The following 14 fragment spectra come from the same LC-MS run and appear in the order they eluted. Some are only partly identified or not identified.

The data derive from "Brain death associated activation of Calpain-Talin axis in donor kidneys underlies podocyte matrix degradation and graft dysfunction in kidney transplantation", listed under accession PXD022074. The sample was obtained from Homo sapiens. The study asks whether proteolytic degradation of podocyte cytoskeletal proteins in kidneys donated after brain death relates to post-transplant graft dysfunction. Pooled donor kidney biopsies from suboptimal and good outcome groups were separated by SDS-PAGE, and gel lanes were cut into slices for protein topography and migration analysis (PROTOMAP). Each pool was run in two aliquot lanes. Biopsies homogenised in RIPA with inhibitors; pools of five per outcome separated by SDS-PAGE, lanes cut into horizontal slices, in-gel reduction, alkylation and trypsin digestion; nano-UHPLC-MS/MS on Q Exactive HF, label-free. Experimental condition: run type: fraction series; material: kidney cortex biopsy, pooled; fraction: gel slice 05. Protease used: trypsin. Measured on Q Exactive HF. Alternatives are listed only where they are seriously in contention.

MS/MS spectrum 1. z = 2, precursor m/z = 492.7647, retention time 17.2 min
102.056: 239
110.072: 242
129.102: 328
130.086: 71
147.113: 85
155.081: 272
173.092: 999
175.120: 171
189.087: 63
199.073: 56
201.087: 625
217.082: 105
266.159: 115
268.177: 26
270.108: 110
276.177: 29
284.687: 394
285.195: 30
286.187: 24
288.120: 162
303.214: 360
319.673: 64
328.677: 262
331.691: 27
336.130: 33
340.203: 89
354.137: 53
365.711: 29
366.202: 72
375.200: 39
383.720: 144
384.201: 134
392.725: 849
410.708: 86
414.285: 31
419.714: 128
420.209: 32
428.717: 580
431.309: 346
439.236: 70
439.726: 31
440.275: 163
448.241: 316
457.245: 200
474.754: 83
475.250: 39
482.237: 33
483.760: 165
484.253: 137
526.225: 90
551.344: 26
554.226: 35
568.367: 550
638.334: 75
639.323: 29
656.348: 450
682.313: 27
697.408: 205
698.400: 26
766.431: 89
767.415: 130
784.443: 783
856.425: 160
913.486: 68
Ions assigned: 147.11 (y1+ +K); 303.21 (y2+ +R); 431.31 (y3+ +K); 568.37 (y4+ +H); 284.69 (y4++); 697.41 (y5+ +E); 784.44 (y6+ +S); 392.73 (y6++); 913.49 (y7+ +E); 457.25 (y7++); 201.09 (b2+ +AE); 288.12 (b3+ +S); 554.23 (b5+ +EH); 682.31 (b6+ +K); 419.71 (b7++ +R); 129.10 (y1-H2O+); 130.09 (y1-NH3+); 286.19 (y2-NH3+); 414.29 (y3-NH3+); 551.34 (y4-NH3+); 276.18 (y4-NH3++); 340.20 (y5-H2O++); 766.43 (y6-H2O+); 767.42 (y6-NH3+); 383.72 (y6-H2O++); 448.24 (y7-H2O++); 270.11 (b3-H2O+); 410.71 (b7-H2O++); 173.09 (a2+); 526.23 (a5+); 483.76 (p-H2O++); 484.25 (p-NH3++); 189.09 (int(ES-CO)); 199.07 (int(ES-H2O)); 217.08 (int(ES)); 266.16 (int(HK)); 482.24 (int(SEHK)); 102.06 (immonium E); 110.07 (immonium H)
Assignment: AESEHKRK (prob. 99%)
Calculated monoisotopic mass: 983.5148 Da
Precursor mass error: +0.0 ppm
Backbone bonds with an ion: 7 of 7
Organism: Homo sapiens
Observed mass: 983.515 Da

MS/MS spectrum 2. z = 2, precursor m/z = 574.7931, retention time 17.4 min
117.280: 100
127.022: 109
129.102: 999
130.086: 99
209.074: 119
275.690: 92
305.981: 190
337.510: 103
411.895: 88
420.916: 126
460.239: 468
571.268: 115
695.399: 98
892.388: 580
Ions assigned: 460.24 (y4+); 892.39 (y8+); 129.10 (y1-H2O+); 130.09 (y1-NH3+); 571.27 (y5-H2O+)
Assignment: KKSTDEPSEK (prob. 60%) / another sequence or form (prob. 40%)
Observed mass: 1147.572 Da

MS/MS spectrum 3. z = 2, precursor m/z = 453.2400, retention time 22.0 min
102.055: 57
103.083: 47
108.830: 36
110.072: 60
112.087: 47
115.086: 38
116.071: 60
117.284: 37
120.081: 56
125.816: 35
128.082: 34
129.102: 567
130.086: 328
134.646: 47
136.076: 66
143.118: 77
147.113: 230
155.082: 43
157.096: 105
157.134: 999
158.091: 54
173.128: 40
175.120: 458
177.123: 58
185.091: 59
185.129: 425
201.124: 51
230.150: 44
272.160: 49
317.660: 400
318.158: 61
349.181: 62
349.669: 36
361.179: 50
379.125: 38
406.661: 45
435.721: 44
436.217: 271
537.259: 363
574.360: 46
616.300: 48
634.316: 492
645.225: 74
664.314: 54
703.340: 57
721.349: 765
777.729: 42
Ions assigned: 175.12 (y1+ +R); 349.18 (y3+ +SS); 436.22 (y4+ +S); 537.26 (y5+ +T); 634.32 (y6+ +P); 317.66 (y6++); 721.35 (y7+ +S); 361.18 (y7++); 185.13 (b2+ +AI); 272.16 (b3+ +S); 158.09 (y1-NH3+); 616.30 (y6-H2O+); 703.34 (y7-H2O+); 157.13 (a2+); 157.10 (int(SP-CO)); 173.13 (int(IS-CO)); 185.09 (int(SP)); 201.12 (int(IS)); 112.09 (immonium R-NH3)
Assignment: AISPTSSSR (prob. 99%)
Calculated monoisotopic mass: 904.4614 Da
Precursor mass error: +4.5 ppm
Backbone bonds with an ion: 6 of 8
Organism: Homo sapiens
Observed mass: 904.465 Da

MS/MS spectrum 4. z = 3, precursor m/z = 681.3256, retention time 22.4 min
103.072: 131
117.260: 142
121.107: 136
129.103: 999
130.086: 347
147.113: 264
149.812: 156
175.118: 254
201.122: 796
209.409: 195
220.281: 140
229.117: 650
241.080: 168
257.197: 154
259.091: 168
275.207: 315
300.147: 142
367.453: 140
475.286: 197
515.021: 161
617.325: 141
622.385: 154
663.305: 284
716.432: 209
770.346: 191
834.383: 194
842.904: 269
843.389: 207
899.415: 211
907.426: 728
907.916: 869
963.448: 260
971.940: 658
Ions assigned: 147.11 (y1+ +K); 275.21 (y2+ +K); 475.29 (y4+ +AE); 716.43 (y6+ +LQ); 842.90 (y13++); 907.43 (y14++ +E); 971.94 (y15++ +E); 229.12 (b2+ +VE); 129.10 (y1-H2O+); 130.09 (y1-NH3+); 257.20 (y2-H2O+); 834.38 (y13-NH3++); 963.45 (y15-NH3++); 201.12 (a2+); 241.08 (int(EE-H2O)); 259.09 (int(EE))
Assignment: VEEEEERC[+57.0215]QHLQAEKK (prob. 90%)
Calculated monoisotopic mass: 2040.9535 Da
Precursor mass error: +0.7 ppm
Backbone bonds with an ion: 7 of 15
Organism: Homo sapiens
Observed mass: 2040.955 Da

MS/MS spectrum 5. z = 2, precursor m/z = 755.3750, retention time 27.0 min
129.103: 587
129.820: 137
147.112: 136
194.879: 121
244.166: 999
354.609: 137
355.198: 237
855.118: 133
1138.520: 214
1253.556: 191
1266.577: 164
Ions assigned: 147.11 (y1+ +K); 244.17 (y2+ +P); 1138.52 (y10+); 1253.56 (y11+ +D); 1266.58 (b11+); 129.10 (y1-H2O+); 355.20 (b3-NH3+)
Assignment: KKDEGSYSLEEPK (prob. 90%)
Calculated monoisotopic mass: 1508.7359 Da
Precursor mass error: -0.3 ppm
Backbone bonds with an ion: 4 of 12
Organism: Homo sapiens
Observed mass: 1508.735 Da

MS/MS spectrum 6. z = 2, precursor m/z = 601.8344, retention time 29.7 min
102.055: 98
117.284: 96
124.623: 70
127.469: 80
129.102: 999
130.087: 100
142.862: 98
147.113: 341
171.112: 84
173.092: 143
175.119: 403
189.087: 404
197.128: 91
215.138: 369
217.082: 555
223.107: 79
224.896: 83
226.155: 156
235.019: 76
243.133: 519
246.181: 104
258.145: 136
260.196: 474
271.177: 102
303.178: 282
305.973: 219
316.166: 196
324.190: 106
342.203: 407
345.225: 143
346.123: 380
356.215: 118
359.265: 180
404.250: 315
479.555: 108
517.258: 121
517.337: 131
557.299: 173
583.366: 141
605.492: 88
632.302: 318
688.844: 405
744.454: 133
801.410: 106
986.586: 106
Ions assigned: 147.11 (y1+ +K); 404.25 (y3+ +KE); 517.34 (y4+ +I); 744.45 (y6+ +QV); 986.59 (y8+ +EI); 217.08 (b2+ +SE); 346.12 (b3+ +E); 129.10 (y1-H2O+); 130.09 (y1-NH3+); 258.15 (y2-H2O+); 189.09 (a2+); 102.06 (immonium E)
Assignment: SEEIQVIKEK (prob. 99%)
Calculated monoisotopic mass: 1201.6554 Da
Precursor mass error: -1.0 ppm
Backbone bonds with an ion: 6 of 9
Organism: Homo sapiens
Observed mass: 1201.654 Da

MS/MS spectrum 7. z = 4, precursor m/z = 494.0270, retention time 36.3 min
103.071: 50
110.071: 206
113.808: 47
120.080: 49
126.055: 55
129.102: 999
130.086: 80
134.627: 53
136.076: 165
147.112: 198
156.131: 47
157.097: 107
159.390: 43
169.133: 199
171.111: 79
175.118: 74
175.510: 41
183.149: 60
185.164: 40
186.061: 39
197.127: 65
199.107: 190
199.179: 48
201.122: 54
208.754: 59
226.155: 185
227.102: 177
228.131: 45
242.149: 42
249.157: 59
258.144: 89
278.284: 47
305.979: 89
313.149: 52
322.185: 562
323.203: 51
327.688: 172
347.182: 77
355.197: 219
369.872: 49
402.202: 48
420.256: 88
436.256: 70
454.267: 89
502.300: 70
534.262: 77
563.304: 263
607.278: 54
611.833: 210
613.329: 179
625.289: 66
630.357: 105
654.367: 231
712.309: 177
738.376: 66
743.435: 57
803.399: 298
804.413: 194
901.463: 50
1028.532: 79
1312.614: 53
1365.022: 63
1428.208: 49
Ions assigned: 175.12 (y1+ +R); 322.19 (y2+ +F); 534.26 (y4+ +PD); 803.40 (y7+ +PAT); 402.20 (y7++); 1028.53 (y9+ +PK); 563.30 (y10++ +P); 611.83 (y11++ +P); 199.11 (b2+ +TP); 171.11 (a2+); 323.20 (int(PPK)); 355.20 (int(PEK)); 420.26 (int(PPPK)); 454.27 (int(VPEK)); 120.08 (immonium F)
Assignment: TPVPEKVPPPKPATPDFR (prob. 90%)
Calculated monoisotopic mass: 1972.0782 Da
Precursor mass error: +0.4 ppm
Backbone bonds with an ion: 8 of 17
Organism: Homo sapiens
Observed mass: 1972.079 Da

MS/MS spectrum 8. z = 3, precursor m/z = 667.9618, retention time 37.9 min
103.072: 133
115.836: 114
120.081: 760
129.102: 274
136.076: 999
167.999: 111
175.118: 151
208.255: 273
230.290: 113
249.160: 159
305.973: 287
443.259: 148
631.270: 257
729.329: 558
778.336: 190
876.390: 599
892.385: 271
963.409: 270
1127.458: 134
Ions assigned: 175.12 (y1+ +R); 729.33 (y6+); 876.39 (y7+ +F); 631.27 (b5+); 778.34 (b6+ +F); 892.39 (b7+ +N); 963.41 (b8+ +A); 120.08 (immonium F); 136.08 (immonium Y)
Assignment: REEESFNAYFSNEHSR (prob. 90%)
Calculated monoisotopic mass: 2000.8613 Da
Precursor mass error: +1.1 ppm
Backbone bonds with an ion: 7 of 15
Organism: Homo sapiens
Observed mass: 2000.864 Da

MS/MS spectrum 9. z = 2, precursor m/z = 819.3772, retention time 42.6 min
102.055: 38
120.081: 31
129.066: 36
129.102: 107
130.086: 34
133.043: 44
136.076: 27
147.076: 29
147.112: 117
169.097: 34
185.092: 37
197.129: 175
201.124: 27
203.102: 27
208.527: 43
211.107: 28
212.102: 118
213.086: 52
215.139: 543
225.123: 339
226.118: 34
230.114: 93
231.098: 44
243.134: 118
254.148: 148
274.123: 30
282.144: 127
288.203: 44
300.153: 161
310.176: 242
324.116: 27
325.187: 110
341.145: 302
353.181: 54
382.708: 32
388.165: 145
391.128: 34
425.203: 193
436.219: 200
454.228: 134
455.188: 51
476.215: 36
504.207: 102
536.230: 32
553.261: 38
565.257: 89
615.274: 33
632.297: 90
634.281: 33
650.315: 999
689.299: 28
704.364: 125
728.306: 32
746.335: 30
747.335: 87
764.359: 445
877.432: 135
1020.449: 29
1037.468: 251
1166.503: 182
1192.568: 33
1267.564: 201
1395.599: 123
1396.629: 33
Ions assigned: 147.11 (y1+ +K); 310.18 (y2+ +Y); 425.20 (y3+ +D); 553.26 (y4+ +Q); 650.32 (y5+ +P); 764.36 (y6+ +N); 877.43 (y7+ +I); 1037.47 (y8+ +C[+57.0215]); 1166.50 (y9+ +E); 1267.56 (y10+ +T); 634.28 (y10++); 1395.60 (y12+ +GA); 243.13 (b2+ +EL); 300.15 (b3+ +G); 129.10 (y1-H2O+); 130.09 (y1-NH3+); 536.23 (y4-NH3+); 632.30 (y5-H2O+); 746.34 (y6-H2O+); 747.34 (y6-NH3+); 1020.45 (y8-NH3+); 689.30 (y12-H2O++); 225.12 (b2-H2O+); 282.14 (b3-H2O+); 353.18 (b4-H2O+); 454.23 (b5-H2O+); 102.06 (a1+); 215.14 (a2+); 129.07 (int(GA)); 203.10 (int(TE-CO)); 212.10 (int(NP)); 213.09 (int(TE-H2O)); 226.12 (int(PQ)); 230.11 (int(GAT)); 231.10 (int(TE)); 274.12 (int(C[+57.0215]I)); 325.19 (int(INP)); 341.15 (int(PQD)); 388.17 (int(C[+57.0215]IN)); 391.13 (int(TEC[+57.0215])); 455.19 (int(NPQD)); 504.21 (int(TEC[+57.0215]I)); 133.04 (immonium C(cam)); 136.08 (immonium Y)
Assignment: ELGATEC[+57.0215]INPQDYK (prob. 99%)
Calculated monoisotopic mass: 1636.7403 Da
Precursor mass error: -0.3 ppm
Backbone bonds with an ion: 12 of 13
Observed mass: 1636.740 Da

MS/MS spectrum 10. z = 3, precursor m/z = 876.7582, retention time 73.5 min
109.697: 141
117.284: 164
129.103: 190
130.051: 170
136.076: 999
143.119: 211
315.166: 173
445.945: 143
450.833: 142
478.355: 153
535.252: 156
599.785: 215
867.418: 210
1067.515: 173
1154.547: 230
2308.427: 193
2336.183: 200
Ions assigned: 867.42 (y7+); 1067.52 (y9+ +SI); 1154.55 (y10+ +S); 535.25 (b10++); 599.79 (b11++ +E); 129.10 (y1-H2O+); 315.17 (y3-H2O+); 143.12 (a2+); 136.08 (immonium Y)
Assignment: GINDSKDLPEEYLSSIYEEIEGK (prob. 60%) / another sequence or form (prob. 40%)
Observed mass: 2627.253 Da

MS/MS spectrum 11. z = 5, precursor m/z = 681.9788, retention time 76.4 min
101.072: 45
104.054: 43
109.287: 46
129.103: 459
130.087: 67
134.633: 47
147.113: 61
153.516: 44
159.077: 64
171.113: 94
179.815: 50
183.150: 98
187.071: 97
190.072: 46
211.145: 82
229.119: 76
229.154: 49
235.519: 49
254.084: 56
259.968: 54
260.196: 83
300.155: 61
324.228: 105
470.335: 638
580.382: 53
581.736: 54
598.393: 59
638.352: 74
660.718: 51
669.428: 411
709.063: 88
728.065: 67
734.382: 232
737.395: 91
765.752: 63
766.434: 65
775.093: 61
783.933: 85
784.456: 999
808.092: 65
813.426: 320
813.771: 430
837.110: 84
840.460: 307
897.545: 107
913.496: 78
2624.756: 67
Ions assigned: 147.11 (y1+ +K); 260.20 (y2+ +L); 470.34 (y4+ +PL); 598.39 (y5+ +Q); 669.43 (y6+ +A); 784.46 (y7+ +D); 897.55 (y8+ +L); 734.38 (b13++); 783.93 (b14++ +V); 840.46 (b15++ +L); 737.40 (b20+++); 775.09 (b21+++ +L); 813.43 (b22+++ +D); 837.11 (b23+++ +A); 129.10 (y1-H2O+); 130.09 (y1-NH3+); 766.43 (y7-H2O+); 211.15 (b2-NH3+); 324.23 (b3-NH3+); 159.08 (int(DA-CO)); 171.11 (int(GL)); 187.07 (int(DA)); 229.12 (int(EV)); 300.16 (int(LDA)); 101.07 (immonium Q); 104.05 (immonium M)
Assignment: KVLQAGSSRPWQEVLKDMVGLDALDAQPLLK (prob. 90%)
Calculated monoisotopic mass: 3404.8490 Da
Precursor mass error: +2.5 ppm
Backbone bonds with an ion: 13 of 30
Organism: Homo sapiens
Observed mass: 3404.858 Da

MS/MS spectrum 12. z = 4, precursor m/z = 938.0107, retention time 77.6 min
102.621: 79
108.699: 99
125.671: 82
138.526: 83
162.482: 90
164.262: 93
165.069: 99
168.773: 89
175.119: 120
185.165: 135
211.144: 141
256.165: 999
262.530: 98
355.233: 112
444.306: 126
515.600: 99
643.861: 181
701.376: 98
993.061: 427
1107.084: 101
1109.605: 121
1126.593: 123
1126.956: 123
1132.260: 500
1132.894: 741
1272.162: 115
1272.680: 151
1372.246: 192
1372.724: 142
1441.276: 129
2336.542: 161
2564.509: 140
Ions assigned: 175.12 (y1+ +R); 444.31 (y3+ +LR); 643.86 (y12++); 701.38 (y13++ +D); 993.06 (y18++); 1372.25 (y25++); 1132.26 (y32+++); 256.17 (b3+ +AAL); 355.23 (b4+ +V); 211.14 (int(PL))
Assignment: AALVPAAAGFHTVVIDC[+57.0215]APLLFLDAAGVSTLQDLRR (prob. 90%)
Calculated monoisotopic mass: 3748.0134 Da
Precursor mass error: +0.1 ppm
Backbone bonds with an ion: 8 of 35
Organism: Homo sapiens
Observed mass: 3748.014 Da

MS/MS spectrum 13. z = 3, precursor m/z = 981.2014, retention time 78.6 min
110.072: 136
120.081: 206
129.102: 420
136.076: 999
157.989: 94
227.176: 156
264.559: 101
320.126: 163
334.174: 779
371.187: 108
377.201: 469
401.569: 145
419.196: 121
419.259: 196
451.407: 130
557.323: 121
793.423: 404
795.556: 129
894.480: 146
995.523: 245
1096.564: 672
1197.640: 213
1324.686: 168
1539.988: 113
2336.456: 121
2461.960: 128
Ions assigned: 377.20 (y3+ +TEK); 793.42 (y7+); 894.48 (y8+ +T); 995.52 (y9+ +T); 1096.56 (y10+ +T); 1324.69 (y12+ +EV); 334.17 (b3+ +LGY); 129.10 (y1-H2O+); 136.08 (immonium Y)
Assignment: LGYISVVDTLKVVTEEVTTTTTTITEK (prob. 90%)
Calculated monoisotopic mass: 2940.5795 Da
Precursor mass error: +1.0 ppm
Backbone bonds with an ion: 7 of 26
Organism: Homo sapiens
Observed mass: 2940.582 Da

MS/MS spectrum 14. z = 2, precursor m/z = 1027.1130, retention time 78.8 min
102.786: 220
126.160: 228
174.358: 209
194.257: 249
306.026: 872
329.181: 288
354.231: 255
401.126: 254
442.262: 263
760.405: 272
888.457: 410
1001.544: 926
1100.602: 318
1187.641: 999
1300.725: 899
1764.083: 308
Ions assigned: 760.41 (y7+); 888.46 (y8+ +Q); 1001.54 (y9+ +L); 1100.60 (y10+ +V); 1187.64 (y11+ +S); 1300.73 (y12+ +L); 329.18 (int(SLQ)); 442.26 (int(SLQL))
Assignment: VVSLQLLLSVLQNAGPVFR (prob. 90%)
Calculated monoisotopic mass: 2052.2095 Da
Precursor mass error: +0.9 ppm
Backbone bonds with an ion: 6 of 18
Organism: Homo sapiens
Observed mass: 2052.211 Da